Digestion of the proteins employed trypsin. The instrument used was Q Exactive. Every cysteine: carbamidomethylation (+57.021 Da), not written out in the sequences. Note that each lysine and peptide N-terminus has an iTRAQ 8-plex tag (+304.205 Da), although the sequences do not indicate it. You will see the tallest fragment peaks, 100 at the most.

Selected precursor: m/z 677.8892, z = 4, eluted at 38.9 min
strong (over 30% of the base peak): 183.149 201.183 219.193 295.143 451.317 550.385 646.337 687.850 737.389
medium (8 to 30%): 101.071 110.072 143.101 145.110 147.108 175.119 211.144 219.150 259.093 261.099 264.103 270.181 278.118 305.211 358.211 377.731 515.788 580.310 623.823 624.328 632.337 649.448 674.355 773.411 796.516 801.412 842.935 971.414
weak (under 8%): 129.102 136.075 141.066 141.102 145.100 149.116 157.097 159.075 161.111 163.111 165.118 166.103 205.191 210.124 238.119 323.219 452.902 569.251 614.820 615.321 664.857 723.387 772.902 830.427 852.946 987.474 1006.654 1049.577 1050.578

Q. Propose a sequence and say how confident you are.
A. RGHVFEESQVAGTPIFVVK (high)

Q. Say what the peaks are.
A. 101.071: imm(Q); 110.072: imm(H); 305.211: tag ion; 358.211: int(PIF); 377.731: b4 2+; 451.317: y1; 515.788: b6 2+; 550.385: y2; 580.310: b7 2+; 614.820: b8-H2O 2+; 615.321: b8-NH3 2+; 623.823: b8 2+; 624.328: b8 2+ isotope; 649.448: y3; 687.850: b9 2+; 737.389: b10 2+; 772.902: b11 2+; 796.516: y4; 801.412: b12 2+; 842.935: b13-H2O 2+; 1006.654: y6

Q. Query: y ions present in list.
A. y1, y2, y3, y4 and y6.

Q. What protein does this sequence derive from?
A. Elongation factor 2 (Q8AY86), residues 113 to 131.